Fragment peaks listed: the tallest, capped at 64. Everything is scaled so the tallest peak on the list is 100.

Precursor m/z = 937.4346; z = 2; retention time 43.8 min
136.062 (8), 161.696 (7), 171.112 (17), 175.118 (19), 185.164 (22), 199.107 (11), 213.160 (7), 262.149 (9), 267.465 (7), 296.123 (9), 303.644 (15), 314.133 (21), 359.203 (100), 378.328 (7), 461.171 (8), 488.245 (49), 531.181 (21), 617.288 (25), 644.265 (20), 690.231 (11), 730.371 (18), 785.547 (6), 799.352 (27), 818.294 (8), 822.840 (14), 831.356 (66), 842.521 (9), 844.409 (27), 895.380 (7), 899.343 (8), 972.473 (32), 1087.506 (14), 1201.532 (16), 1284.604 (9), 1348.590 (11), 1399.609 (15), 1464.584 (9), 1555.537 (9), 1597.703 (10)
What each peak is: 175.118 = y1, 262.149 = y2, 359.203 = y3, 488.245 = y4, 617.288 = y5, 730.371 = y6, 844.409 = y7, 972.473 = y8, 1087.506 = y9, 1201.532 = y10, 831.356 = y14 2+, 213.160 = b2, 1399.609 = y12-CH4SO, 1597.703 = y14-CH4SO, 799.352 = y14-CH4SO 2+, 822.840 = y14-NH3 2+, 185.164 = a2, 171.112 = PT-CO internal, 199.107 = PT internal, 296.123 = PTD-H2O internal, 314.133 = PTD internal, 461.171 = PTDM[Oxidation] internal
Putative peptide: IVPTDM[Oxidation]NDQNLEEPSR [confident]
Modified residues: oxidation on M6; Elemental formula: C76H124N22O31S; Error: +1.2 ppm; Matched intensity: 76%; Bonds covered: 11 of 15; Taxon: Homo sapiens; Measured neutral mass: 1872.855 Da

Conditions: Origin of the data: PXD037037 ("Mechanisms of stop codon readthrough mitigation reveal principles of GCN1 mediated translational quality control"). Organisms in this study: Caenorhabditis elegans and Homo sapiens. Proteins were cut into peptides with trypsin. The peptide ions were fragmented by HCD; the mass spectrometer was Q Exactive HF.